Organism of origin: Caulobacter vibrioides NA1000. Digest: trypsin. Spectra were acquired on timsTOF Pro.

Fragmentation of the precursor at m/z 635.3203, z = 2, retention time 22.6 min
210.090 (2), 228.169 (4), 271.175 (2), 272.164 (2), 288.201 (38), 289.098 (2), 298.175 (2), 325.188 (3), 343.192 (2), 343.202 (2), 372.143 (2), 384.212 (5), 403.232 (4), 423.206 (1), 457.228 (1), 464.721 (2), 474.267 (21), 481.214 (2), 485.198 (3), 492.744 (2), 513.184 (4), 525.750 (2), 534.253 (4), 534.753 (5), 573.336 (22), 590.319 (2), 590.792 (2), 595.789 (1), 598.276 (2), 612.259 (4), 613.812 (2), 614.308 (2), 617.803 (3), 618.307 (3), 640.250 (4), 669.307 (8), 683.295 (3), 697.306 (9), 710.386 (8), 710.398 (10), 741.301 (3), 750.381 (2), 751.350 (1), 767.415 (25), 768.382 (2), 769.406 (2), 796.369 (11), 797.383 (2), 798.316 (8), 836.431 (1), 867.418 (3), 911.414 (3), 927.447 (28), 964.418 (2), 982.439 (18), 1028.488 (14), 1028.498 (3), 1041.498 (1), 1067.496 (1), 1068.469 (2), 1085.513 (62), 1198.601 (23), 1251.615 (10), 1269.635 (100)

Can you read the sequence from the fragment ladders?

Precursor m/z 635.3203, charge 2+, neutral mass 1268.626 Da.

y series read C-terminus first; origin at water plus a proton (19.018):
y2 288.201: +269.183 = a gap (could be L/I + R, in either order)
y3 403.232: +115.031 = D
y4 474.267: +71.035 = A
y5 573.336: +99.069 = V
y6 710.398: +137.062 = H
y7 767.415: +57.017 = G
y8 927.447: +160.032 = C(+57.02)
y9 1028.498: +101.051 = T
y10 1085.513: +57.015 = G
y11 1198.601: +113.088 = L/I
The last y ion falls 71.03 short of MH+, which corresponds to A

b series, N-terminal end first, starting from the mass of a proton (1.007):
b? 343.202: +342.195 = a gap (could be R + W, in either order)
b? 697.306: +354.104 = residues left unassigned
b? 796.369: +99.063 = V
b? 867.418: +71.049 = A
b? 982.439: +115.021 = D
Step from the final b ion to the whole peptide (MH+ - H2O): 269.18 = a gap (could be L/I + R, in either order)

Combined: ALGTC[Carbamidomethyl]GHVAD<269.183>. These steps give only the mass of each gap. L stands for leucine or isoleucine, which have the same mass.

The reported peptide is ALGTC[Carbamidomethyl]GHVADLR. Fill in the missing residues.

LR weighs 269.185, for the gap of 269.183.
The whole peptide comes to 1268.630 Da, against 1268.626 measured.

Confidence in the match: firm
Matched peaks:
m/z 288.201: y2
m/z 403.232: y3
m/z 474.267: y4
m/z 573.336: y5
m/z 710.398: y6
m/z 767.415: y7
m/z 384.212: y7 2+
m/z 927.447: y8
m/z 1028.498: y9
m/z 1085.513: y10
m/z 1198.601: y11
m/z 343.202: b4
m/z 697.306: b7
m/z 796.369: b8
m/z 867.418: b9
m/z 982.439: b10
m/z 271.175: y2-NH3
m/z 750.381: y7-NH3
m/z 1067.496: y10-H2O
m/z 534.253: y10-H2O 2+
m/z 534.753: y10-NH3 2+
m/z 590.792: y11-H2O 2+
m/z 325.188: b4-H2O
m/z 964.418: b10-H2O
m/z 768.382: a8
m/z 1269.635: p